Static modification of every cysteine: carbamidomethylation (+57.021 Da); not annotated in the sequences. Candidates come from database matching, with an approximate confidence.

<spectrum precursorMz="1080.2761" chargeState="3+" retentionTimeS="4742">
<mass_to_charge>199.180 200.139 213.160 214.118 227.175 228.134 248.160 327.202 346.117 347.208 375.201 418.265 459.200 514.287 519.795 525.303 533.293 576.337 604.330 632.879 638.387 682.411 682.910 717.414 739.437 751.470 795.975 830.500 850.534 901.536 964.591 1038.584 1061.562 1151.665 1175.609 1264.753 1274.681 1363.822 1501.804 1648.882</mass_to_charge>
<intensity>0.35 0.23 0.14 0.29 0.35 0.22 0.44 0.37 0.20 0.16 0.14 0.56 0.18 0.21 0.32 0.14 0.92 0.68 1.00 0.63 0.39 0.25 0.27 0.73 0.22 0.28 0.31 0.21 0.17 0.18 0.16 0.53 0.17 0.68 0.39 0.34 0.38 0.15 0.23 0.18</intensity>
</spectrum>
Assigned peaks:
248.160,y2 +TK
418.265,y4 +GI
533.293,y5 +N(+0.98)
604.330,y6 +A
717.414,y7 +I
830.500,y8 +I
901.536,y9 +A
1061.562,y10 +C
1175.609,y11 +N
1274.681,y12 +V
1501.804,y15 +GGI
1648.882,y16 +F
227.175,b2 +LL
514.287,b5 +TAD
739.437,b7 +PK
1038.584,b10 +VEA
519.795,b10^2
1151.665,b11 +I
576.337,b11^2
1264.753,b12 +L
632.879,b12^2
1363.822,b13 +V
682.411,b13^2
795.975,b15^2 +NI
199.180,a2
200.139,NI-CO internal
213.160,LV internal
214.118,VN internal
228.134,NI internal
327.202,LVN internal
346.117,NCA internal
375.201,NIF internal
459.200,NCAI internal
525.303,PKVEA internal
638.387,PKVEAI internal
682.910,b13^2+i
Putative peptide: LLTADPKVEAILVNIFGGIVNCAIIAN(+0.98)GITK
How sure: 99%
PTMs: deamidation on N27
Formula: C147H248N36O43S
Cleavages seen: 19 of 30
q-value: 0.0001
Source protein: Succinate--CoA ligase [GDP-forming] subunit beta, mitochondrial (SUCLG2, Q96I99)
Position in protein: 348-378
Species: Homo sapiens
Measured neutral mass: 3237.806 Da
Stretches of unproven order: T3-D5, P6-K7, V8-A10, N14-I15, G17-I19, G28-I29, T30-K31

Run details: The material is from Homo sapiens. Conditions of this sample: run type: fraction series; material: kidney cortex biopsy, pooled; fraction: gel slice 15. Proteolysis was carried out with trypsin. The instrument was Q Exactive HF.